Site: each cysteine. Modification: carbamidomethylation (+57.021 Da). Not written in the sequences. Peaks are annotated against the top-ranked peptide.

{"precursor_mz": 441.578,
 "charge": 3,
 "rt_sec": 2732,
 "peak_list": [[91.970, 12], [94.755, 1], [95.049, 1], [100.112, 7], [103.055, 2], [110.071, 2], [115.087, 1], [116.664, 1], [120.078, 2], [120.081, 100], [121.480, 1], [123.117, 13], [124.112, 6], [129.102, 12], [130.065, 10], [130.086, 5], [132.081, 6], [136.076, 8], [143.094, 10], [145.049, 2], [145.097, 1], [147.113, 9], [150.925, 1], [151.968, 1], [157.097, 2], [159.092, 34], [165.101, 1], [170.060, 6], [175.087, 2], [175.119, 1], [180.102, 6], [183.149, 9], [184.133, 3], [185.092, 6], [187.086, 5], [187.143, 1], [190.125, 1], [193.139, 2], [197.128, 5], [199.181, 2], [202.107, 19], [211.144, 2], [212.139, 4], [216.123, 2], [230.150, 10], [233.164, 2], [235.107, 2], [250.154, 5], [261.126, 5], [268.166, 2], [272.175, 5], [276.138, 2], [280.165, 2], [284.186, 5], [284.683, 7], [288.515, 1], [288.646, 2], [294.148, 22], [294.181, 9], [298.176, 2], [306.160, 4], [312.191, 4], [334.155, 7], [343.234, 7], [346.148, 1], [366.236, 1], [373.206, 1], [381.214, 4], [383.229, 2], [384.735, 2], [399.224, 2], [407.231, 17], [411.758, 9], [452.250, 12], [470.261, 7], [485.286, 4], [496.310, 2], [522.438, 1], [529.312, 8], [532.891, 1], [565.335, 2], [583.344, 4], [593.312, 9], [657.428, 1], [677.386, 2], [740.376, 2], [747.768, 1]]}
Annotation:
- y1, 147.113
- y2, 294.148
- y3, 407.231
- y4, 593.312
- y5, 740.376
- b2, 185.092
- b3, 298.176
- b4, 399.224
- b5, 470.261
- b6, 583.344
- y1-H2O, 129.102
- y1-NH3, 130.086
- y2-CH4SO, 230.150
- y2-H2O, 276.138
- y3-CH4SO, 343.234
- y4-CH4SO, 529.312
- y4-NH3++, 288.646
- b3-H2O, 280.165
- b4-H2O, 381.214
- b5-H2O, 452.250
- b6-H2O, 565.335
- a2, 157.097
- int(PI-CO), 183.149
- int(PI), 211.144
- int(IM(ox)), 261.126
- int(PIT-H2O), 294.181
- int(FW-CO), 306.160
- int(PIT), 312.191
- int(FW), 334.155
- int(PITA), 383.229
- int(PITAL), 496.310
- F immonium, 120.081
- W immonium, 159.092
ID: SPITALFWIM(ox)K
How sure: secure, 99%
Chemical formula: C64H99N13O15S; Bond coverage: 9 of 10; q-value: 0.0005; Measured neutral mass: 1321.712 Da; Order not shown by the fragments: S1-P2

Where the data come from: The protease used was trypsin. Precursors were fragmented using HCD; instrument: Q Exactive.